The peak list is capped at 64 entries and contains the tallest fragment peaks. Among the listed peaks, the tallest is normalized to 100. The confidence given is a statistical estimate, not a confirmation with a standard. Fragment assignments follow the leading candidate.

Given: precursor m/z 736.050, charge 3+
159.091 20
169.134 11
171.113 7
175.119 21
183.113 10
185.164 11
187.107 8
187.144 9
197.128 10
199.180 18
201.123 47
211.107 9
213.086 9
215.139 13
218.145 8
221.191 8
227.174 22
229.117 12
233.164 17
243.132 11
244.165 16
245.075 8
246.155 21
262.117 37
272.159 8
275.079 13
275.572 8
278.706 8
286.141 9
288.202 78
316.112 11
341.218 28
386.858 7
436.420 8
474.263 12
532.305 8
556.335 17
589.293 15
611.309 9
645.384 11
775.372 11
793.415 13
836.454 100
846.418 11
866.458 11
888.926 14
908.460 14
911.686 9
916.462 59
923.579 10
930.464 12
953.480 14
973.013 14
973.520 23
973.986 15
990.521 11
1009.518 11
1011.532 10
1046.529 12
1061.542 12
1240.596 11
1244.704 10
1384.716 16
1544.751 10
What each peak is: y1 +R at 175.119, y2 +L at 288.202, y14(2+) at 836.454, y15(2+) +C[+57.0215] at 916.462, y16(2+) +I at 973.013, y17(2+) +F at 1046.529, b3 +GGF at 262.117, y16(2+) isotope at 973.520
Top hit: GGFIC[+57.0215]PFTTDRLPDLIDLR - 90%
Elemental formula: C99H156N26O29S
Protein: RNA ligase (aq_1106, O67191)
Protein positions: 98-116
Species: Aquifex aeolicus
Measured neutral mass: 2205.128 Da

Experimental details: This sample is of Aquifex aeolicus origin. Recorded for this sample: strain: VF5; material: cells; medium: SME mineral medium with H2/CO2 and thiosulfate; time: late exponential phase; extract: soluble fraction. Digest: trypsin. The fragmentation method was HCD, and the measurements were made on Q Exactive.